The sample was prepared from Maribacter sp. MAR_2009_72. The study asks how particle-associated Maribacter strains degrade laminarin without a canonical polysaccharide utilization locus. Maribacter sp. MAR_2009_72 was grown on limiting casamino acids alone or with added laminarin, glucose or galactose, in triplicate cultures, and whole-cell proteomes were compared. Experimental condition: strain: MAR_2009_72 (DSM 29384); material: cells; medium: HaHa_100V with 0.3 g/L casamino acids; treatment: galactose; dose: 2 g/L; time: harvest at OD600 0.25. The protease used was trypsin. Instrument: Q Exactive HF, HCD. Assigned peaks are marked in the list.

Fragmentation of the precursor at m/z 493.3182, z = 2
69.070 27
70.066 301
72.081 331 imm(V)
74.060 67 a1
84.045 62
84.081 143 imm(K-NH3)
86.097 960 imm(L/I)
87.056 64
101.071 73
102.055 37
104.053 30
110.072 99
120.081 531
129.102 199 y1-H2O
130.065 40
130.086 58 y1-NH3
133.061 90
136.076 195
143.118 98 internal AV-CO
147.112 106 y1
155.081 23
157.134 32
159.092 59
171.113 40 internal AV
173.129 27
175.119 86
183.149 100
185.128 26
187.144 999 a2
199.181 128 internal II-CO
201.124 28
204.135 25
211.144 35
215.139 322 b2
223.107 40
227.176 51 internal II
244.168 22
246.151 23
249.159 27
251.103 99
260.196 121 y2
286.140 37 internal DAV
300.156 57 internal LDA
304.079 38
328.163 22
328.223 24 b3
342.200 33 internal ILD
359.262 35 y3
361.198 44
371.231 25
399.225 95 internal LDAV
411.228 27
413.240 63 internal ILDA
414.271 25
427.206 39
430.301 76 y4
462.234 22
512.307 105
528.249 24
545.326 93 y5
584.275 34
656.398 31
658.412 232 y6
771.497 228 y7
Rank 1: TIILDAVLK
P(correct): 50%
Other candidates: TLILDAVLK 50%